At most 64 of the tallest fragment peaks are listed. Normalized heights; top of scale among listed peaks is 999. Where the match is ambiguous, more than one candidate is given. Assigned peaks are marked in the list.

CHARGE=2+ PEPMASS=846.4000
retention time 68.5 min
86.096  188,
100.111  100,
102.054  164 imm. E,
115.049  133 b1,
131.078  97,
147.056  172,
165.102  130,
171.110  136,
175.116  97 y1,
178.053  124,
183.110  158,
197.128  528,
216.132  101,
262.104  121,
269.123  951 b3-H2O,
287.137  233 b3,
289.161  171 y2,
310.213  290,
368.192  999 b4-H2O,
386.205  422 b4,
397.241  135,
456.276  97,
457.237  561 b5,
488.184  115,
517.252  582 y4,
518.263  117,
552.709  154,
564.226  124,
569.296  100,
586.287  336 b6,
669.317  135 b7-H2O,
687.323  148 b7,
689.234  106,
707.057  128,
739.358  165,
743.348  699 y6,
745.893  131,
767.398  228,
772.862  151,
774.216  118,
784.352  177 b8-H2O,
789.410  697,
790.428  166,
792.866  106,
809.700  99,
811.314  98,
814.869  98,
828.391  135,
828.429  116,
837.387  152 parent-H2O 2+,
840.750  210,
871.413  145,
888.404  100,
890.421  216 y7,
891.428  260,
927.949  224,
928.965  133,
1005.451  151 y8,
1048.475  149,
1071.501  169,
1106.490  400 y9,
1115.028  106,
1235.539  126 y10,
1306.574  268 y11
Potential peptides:
1. (carb)-AATVAETDFPEPMNR	0.90
Molecular formula: C71H110N20O26S
Calculated mass: 1690.7621 Da
Intensity explained: 50%
Neutral mass: 1690.785 Da
Order not shown by the fragments: A2-T3, P10-E11, P12-M13

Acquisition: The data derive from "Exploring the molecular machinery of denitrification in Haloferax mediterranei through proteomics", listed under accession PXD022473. The material is from Haloferax mediterranei ATCC 33500. Digested with trypsin. Which fragmentation method? CID.